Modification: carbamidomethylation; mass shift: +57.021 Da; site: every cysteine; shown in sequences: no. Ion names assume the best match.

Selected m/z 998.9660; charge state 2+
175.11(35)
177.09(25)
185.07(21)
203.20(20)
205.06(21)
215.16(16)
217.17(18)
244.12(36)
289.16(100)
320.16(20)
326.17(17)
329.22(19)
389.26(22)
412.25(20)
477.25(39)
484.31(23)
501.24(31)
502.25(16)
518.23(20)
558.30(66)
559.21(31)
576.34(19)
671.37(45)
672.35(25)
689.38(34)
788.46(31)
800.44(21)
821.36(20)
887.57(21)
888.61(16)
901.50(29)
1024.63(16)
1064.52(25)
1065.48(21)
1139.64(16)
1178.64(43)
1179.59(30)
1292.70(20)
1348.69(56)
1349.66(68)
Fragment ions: 175.11 is y1, 177.09 is a2, 205.06 is b2, 215.16 is y2-NH3, 289.16 is y3, 320.16 is b3, 389.26 is b4-H2O, 484.31 is y5-NH3, 501.24 is y5, 518.23 is b5-H2O, 558.30 is y6, 559.21 is y6 isotope, 671.37 is y7, 672.35 is y7 isotope, 800.44 is y8, 901.50 is y9, 1064.52 is y10, 1065.48 is y10 isotope, 1178.64 is y11, 1179.59 is y11 isotope, 1348.69 is y13
Possible identities:
  GFDSEIGLNYTELGPDGGR, 0.99
Modifications: none; Monoisotopic mass: 1995.9174 Da; Error: +0.0 ppm; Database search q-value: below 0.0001; Observed mass: 1995.917 Da; Order not fixed by the main ion series: G1-F2, S4-I6, G7-L8, P15-D16

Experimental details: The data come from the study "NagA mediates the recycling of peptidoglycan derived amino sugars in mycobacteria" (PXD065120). The sample comes from Mycolicibacterium smegmatis. Digested with trypsin. Instrument for these spectra: Orbitrap Fusion. Fragments were measured at unit resolution, so match them within 0.5 m/z.